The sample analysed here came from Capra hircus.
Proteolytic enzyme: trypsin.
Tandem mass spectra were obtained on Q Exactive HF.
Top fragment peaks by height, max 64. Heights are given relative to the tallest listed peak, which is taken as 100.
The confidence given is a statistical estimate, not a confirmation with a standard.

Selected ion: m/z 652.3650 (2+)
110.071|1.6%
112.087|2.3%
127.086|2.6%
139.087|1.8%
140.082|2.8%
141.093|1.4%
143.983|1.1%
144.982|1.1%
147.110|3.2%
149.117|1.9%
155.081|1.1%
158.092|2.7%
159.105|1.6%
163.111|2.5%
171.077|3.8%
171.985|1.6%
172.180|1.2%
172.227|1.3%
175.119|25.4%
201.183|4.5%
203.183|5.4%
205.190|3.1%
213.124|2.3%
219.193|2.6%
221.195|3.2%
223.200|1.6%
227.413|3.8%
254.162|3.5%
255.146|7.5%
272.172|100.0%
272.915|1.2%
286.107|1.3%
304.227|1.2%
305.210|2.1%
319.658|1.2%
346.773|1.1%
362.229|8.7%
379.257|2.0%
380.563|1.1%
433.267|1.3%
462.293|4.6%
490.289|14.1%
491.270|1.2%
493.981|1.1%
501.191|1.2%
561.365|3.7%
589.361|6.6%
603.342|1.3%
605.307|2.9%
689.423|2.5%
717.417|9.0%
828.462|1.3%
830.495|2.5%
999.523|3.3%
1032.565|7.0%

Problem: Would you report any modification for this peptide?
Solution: Yes, it carries an iTRAQ 8-plex tag on the N-terminus.

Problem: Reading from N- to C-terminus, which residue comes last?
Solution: Arginine, i.e. R.

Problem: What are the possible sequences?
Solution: (+304.21)-GQVQISDPR
P(correct): 0.99

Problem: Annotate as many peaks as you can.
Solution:
112.087 → imm(R-NH3)
158.092 → y1-NH3+
175.119 → y1+
254.162 → y2-H2O+
255.146 → y2-NH3+
272.172 → y2+
305.210 → cleaved tag
362.229 → b1+
462.293 → a2+
490.289 → b2+
561.365 → a3+
589.361 → b3+
689.423 → a4+
717.417 → b4+
830.495 → b5+
1032.565 → b7+

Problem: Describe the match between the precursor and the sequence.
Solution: By calculation the m/z is 652.3672, which means an error of -3.4 ppm.

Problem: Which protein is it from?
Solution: Cleavage stimulation factor subunit 2 tau variant (CSTF2T, A0A452EWB7), residues 295 to 303 (not unique: other genes encoding it, 2).